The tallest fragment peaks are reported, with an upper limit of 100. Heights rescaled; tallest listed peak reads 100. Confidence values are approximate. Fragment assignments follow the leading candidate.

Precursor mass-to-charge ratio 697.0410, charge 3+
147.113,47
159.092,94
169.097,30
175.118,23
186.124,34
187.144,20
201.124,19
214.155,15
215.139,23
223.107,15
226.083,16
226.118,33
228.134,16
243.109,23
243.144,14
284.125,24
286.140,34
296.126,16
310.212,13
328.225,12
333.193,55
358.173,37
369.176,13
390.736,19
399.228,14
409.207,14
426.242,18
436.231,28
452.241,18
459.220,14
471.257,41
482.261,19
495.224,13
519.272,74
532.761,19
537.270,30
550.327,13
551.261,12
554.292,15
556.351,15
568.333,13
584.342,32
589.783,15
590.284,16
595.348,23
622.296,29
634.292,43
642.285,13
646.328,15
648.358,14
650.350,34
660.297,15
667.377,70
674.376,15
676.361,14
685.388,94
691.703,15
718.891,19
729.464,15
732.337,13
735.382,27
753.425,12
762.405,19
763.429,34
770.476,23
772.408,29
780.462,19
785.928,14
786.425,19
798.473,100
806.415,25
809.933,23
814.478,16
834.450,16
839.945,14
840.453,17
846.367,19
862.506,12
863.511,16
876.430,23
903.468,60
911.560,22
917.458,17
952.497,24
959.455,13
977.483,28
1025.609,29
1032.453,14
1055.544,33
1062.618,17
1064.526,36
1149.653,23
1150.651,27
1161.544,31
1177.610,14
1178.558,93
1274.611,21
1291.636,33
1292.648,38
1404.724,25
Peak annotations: 147.113 y1, 333.193 y2, 519.272 y3, 634.292 y4, 762.405 y5, 876.430 y6, 977.483 y7, 1064.526 y8, 532.761 y8++, 1178.558 y9, 589.783 y9++, 1291.636 y10, 646.328 y10++, 1404.724 y11, 809.933 y13++, 952.497 y16++, 186.124 b1, 243.144 b2, 358.173 b3, 471.257 b4, 584.342 b5, 685.388 b6, 798.473 b7, 911.560 b8, 1025.609 b9, 785.928 b14++, 1161.544 y9-NH3, 1274.611 y10-NH3, 226.118 b2-NH3, 667.377 b6-H2O, 780.462 b7-H2O, 390.736 b7-H2O++, 770.476 a7, 187.144 internal LT-CO, 215.139 internal LT, 228.134 internal LN, 286.140 internal GDI, 310.212 internal ILT-H2O, 328.225 internal ILT, 459.220 internal TNKD, 159.092 imm(W), 590.284 y9++ M+1, 786.425 b14++ M+1, 1292.648 y10 M+1
Best candidate: [+57.0215]-KGDILTLLNSTNKDWWK (probable, 85%)
Calculated mass: 2088.1004 Da; Error: +0.4 ppm; Cleavages seen: 16 of 16; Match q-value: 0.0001; Taxon: Sus scrofa; Measured neutral mass: 2088.101 Da

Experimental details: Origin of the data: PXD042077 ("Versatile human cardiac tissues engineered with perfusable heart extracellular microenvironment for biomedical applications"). Taxon: Sus scrofa domesticus. Recorded for this sample: material: decellularized heart extracellular matrix hydrogel. Enzyme: trypsin. Fragmentation by HCD; spectra measured on Q Exactive HF.